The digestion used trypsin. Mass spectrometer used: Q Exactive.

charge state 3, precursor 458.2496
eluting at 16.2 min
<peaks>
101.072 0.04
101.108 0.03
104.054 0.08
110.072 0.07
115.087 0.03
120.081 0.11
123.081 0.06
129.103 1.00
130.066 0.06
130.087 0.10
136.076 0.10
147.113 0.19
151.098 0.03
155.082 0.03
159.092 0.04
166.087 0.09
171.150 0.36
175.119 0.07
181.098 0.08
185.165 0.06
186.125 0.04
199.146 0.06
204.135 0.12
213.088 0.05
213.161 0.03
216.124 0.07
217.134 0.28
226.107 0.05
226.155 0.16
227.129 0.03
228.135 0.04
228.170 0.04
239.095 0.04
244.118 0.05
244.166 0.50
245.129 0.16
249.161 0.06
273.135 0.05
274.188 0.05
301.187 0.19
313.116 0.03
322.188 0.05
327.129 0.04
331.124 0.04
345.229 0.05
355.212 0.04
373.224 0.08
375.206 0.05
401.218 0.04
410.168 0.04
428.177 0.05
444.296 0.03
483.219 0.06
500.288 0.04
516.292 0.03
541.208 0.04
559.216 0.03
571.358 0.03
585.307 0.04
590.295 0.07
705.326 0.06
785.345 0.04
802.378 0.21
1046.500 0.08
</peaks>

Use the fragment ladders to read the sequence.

The precursor at m/z 458.2496 with charge 3+ has a neutral mass of 1371.727 Da.

In the y series, reading runs from the C-terminus and begins at water plus a proton (19.018):
y1 147.113: +128.095 = K
y2 244.166: +97.053 = P
y3 375.206: +131.040 = M
y5 590.295: +215.089 = perhaps N + T, or Q + S (order unknown)
y6 705.326: +115.031 = D
y7 802.378: +97.052 = P
y9 1046.500: +244.122 = perhaps F + P, or L/I + M (order unknown)
Spacing between the final y ion and MH+: 326.23 = an open gap

b series, reading in from the N-terminus, initial value a proton (1.007):
b2 199.146: +198.139 = maybe V + V
b(n) 571.358: +372.212 = an open gap

Given the precursor mass, the b ion at 199.146 and the y ion at 1046.500 break bonds that are 128.10 apart: K

The steps fix [198.139]K[244.122]PD[215.089]MPK, where a mass stands for residues that they leave open.

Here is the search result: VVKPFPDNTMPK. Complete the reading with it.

VV accounts for the 198.139 gap (calc. 198.137).
PF accounts for the 244.122 gap (calc. 244.121).
NT accounts for the 215.089 gap (calc. 215.091).
Peptide mass: 1371.722 Da (calculated).

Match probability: 99%
Peak labels: 101.108 immonium K, 104.054 immonium M, 120.081 immonium F, 129.103 y1-H2O+, 130.087 y1-NH3+, 147.113 y1+, 171.150 a2+, 199.146 b2+, 204.135 b4-NH3++, 226.155 y2-H2O+, 244.166 y2+, 313.116 int DNT-H2O, 327.129 int PDN, 331.124 int DNT, 373.224 int KPF, 375.206 y3+, 428.177 int PDNT, 559.216 int PDNTM, 571.358 b5+, 590.295 y5+, 705.326 y6+, 785.345 y7-NH3+, 802.378 y7+, 1046.500 y9+